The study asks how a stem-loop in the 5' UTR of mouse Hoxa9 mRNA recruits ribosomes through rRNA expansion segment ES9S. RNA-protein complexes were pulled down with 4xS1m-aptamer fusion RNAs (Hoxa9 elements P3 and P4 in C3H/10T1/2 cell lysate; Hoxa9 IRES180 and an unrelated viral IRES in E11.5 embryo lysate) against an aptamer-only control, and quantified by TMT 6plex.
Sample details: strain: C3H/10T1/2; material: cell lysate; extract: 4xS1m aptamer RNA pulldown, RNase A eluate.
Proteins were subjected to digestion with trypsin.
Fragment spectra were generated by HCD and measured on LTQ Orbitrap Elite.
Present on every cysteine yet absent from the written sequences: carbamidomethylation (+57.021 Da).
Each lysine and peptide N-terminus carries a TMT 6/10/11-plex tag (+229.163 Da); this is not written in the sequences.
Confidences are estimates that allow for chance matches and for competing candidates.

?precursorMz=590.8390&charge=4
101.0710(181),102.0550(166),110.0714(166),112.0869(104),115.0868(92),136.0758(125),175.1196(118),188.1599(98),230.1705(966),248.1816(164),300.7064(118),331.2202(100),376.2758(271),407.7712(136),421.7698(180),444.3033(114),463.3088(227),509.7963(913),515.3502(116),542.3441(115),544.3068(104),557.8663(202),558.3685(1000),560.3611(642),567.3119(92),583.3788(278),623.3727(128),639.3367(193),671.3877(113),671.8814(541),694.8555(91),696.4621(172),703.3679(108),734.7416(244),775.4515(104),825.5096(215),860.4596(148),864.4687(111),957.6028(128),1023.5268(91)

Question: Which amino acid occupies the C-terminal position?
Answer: Lysine [K].

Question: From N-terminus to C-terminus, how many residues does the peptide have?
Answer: 17 residues long.

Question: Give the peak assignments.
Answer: 230.1705 = intact tag; 509.7963 = y_7++; 560.3611 = y_3; 671.8814 = b_10++; 583.3788 = b_3-NH3; 376.2758 = y_1; 463.3088 = y_2; 825.5096 = b_5-NH3; 639.3367 = y_10++; 101.0710 = imm Q; 421.7698 = b_5++; 696.4621 = b_4-NH3; 102.0550 = imm E; 300.7064 = b_3++; 542.3441 = b_7++; 444.3033 = b_2; 671.3877 = y_4-NH3; 703.3679 = y_11++; 775.4515 = y_5; 112.0869 = imm R-NH3; 331.2202 = b_1; 567.3119 = y_8++; 694.8555 = y_11-NH3++

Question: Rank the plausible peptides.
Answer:
#1 TIRLELQGSN(deam)SRSQPSK (0.99)

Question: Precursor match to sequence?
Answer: The calculated m/z equals 590.8379; accordingly, the error equals +1.9 ppm.

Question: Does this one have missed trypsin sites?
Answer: 2, located after R3 and R12.

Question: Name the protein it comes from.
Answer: Nucleolin (Ncl, P09405), residues 553 to 569.